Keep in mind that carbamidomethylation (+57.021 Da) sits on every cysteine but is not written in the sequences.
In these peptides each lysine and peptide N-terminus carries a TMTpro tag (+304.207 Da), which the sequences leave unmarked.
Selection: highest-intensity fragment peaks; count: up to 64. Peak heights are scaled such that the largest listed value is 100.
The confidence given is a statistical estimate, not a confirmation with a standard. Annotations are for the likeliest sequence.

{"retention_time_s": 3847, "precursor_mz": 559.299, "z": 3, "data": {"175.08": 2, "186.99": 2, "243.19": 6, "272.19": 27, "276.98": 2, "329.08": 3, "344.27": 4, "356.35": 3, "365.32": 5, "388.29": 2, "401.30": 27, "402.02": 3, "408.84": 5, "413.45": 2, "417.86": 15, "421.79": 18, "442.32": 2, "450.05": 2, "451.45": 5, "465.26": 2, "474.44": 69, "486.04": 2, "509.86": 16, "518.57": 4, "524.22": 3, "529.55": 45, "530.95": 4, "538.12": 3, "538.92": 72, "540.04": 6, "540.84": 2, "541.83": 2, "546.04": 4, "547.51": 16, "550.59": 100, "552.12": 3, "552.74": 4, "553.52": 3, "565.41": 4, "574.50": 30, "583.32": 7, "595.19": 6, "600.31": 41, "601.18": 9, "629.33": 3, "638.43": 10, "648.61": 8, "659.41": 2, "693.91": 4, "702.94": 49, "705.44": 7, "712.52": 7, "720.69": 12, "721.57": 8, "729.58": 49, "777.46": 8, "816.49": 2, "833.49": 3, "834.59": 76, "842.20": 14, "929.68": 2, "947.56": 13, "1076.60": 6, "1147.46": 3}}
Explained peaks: 175.08 y1; 272.19 y2; 401.30 y3; 529.55 y4; 600.31 y5; 729.58 y6; 365.32 y6²⁺; 842.20 y7; 421.79 y7²⁺; 547.51 b2; 648.61 b3; 705.44 b4; 834.59 b5; 417.86 b5²⁺; 947.56 b6; 474.44 b6²⁺; 1076.60 b7; 538.92 b7²⁺; 574.50 b8²⁺; 638.43 b9²⁺; 702.94 b10²⁺; 583.32 y5-NH3; 816.49 b5-H2O; 601.18 y5 13C
Leading candidate: LETGELEAQEPR
Match probability: 99%
Modifications: only the fixed ones; Calculated mass: 1674.8749 Da; Share of listed intensity explained: 70%; Backbone bonds with an ion: 10 of 11; Source protein: Rootletin (Crocc, Q8CJ40); Taxon: Mus musculus; Measured neutral mass: 1674.875 Da; Stretches of unproven order: L1-E2

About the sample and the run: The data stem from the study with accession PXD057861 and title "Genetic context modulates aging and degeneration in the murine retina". Organism(s): Mus musculus. Half retinas extracted in methanol:acetonitrile:water, protein pellets resolubilized, reduced, alkylated, trypsin digested, C18 cleaned, TMTpro 16-plex labelled with pooled carrier; nanoLC 180 min on Orbitrap Eclipse with FAIMS, SPS MS3 real-time search, positive mode. Experimental condition: material: retina; mixed conditions: nine mouse strains at 4, 12 and 18 months, both sexes, plus pooled carrier channel. For digestion, trypsin was used. Spectra from Orbitrap Eclipse, fragmentation method CID. Fragment masses are of low resolution, good to about 0.5 m/z.